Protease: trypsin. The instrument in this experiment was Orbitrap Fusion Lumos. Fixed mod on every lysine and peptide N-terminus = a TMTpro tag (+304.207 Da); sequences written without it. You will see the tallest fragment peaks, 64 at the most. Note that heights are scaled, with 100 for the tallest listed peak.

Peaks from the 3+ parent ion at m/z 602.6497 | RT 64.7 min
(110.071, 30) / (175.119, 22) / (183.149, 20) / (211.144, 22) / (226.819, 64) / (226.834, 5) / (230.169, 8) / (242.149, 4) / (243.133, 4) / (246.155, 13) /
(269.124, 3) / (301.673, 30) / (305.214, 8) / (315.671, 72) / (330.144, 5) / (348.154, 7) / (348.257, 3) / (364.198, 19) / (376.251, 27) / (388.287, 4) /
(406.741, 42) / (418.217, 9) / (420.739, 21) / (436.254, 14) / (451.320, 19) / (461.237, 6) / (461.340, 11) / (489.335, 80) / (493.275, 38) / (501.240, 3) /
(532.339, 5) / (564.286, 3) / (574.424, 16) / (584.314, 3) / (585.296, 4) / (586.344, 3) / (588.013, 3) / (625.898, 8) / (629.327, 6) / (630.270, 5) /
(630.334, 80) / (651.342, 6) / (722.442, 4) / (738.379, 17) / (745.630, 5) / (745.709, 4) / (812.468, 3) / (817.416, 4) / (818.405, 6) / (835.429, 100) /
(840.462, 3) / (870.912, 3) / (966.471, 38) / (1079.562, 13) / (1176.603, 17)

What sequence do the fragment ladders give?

The precursor at m/z 602.6497, charge 3+, has a neutral mass of 1804.927 Da.

The y ions, taken from the C-terminus, build up from water plus a proton (19.018):
y1 175.119: +156.101 = R
y2 246.155: +71.036 = A
y ion 651.342: +405.187 = a gap (residues unknown)
y ion 738.379: +87.037 = S
y ion 835.429: +97.050 = P
y ion 966.471: +131.042 = M
y ion 1079.562: +113.091 = L/I
y ion 1176.603: +97.041 = P
Gap between the last y ion and the whole peptide (MH+): 629.33 = a gap (residues unknown)

b ions: N-terminus first, starting mass one proton (1.007):
b1 436.254: +435.247 = M with the terminal +304.21
b2 493.275: +57.021 = G
b3 630.334: +137.059 = H
b5 840.462: +210.128 = a gap that could be L/I + P

Combined: MGHPLMPS[405.187 Da]AR. These steps give only the mass of each gap. Each L may be isoleucine.

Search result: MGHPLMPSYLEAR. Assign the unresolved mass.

- YLE: calculated 405.190, observed 405.187
Calculated mass 1804.929 Da; observed 1804.927 Da.

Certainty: near certain
Peaks accounted for: 110.071 H immonium; 175.119 y1; 183.149 int PL-CO; 211.144 int PL; 243.133 int LE; 246.155 y2; 305.214 intact tag; 315.671 b3 2+; 330.144 int PSY-H2O; 348.154 int PSY; 364.198 b4 2+; 418.217 y7 2+; 420.739 b5 2+; 436.254 b1; 461.237 int PSYL; 493.275 b2; 630.334 b3; 651.342 y5; 738.379 y6; 817.416 y7-H2O; 818.405 y7-NH3; 835.429 y7; 840.462 b5; 966.471 y8; 1079.562 y9; 1176.603 y10